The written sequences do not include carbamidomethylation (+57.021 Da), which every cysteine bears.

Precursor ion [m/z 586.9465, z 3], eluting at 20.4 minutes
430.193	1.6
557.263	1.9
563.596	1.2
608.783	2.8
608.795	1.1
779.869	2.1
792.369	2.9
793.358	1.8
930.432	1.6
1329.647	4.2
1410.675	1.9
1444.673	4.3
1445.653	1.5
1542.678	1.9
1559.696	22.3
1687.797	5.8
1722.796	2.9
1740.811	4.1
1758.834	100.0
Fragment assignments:
| m/z | ion |
|---|---|
| 430.193 | b4 |
| 608.783 | y12++ |
| 930.432 | y9 |
| 1329.647 | y13 |
| 1410.675 | b14 |
| 1444.673 | y14 |
| 1542.678 | y15-NH3 |
| 1559.696 | y15 |
| 1687.797 | y16 |
| 1758.834 | p |
Proposed sequence: AKDDISQAHSTAQGSN[Deamidated]K
Probability correct: 80%
Alternatives: AKDDISQAHSTAQ[Deamidated]GSNK 15%
Measured neutral mass: 1757.818 Da

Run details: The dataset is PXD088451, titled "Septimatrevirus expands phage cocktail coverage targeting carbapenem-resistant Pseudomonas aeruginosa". The peptides come from proteins digested with trypsin. The measurements were made on timsTOF HT.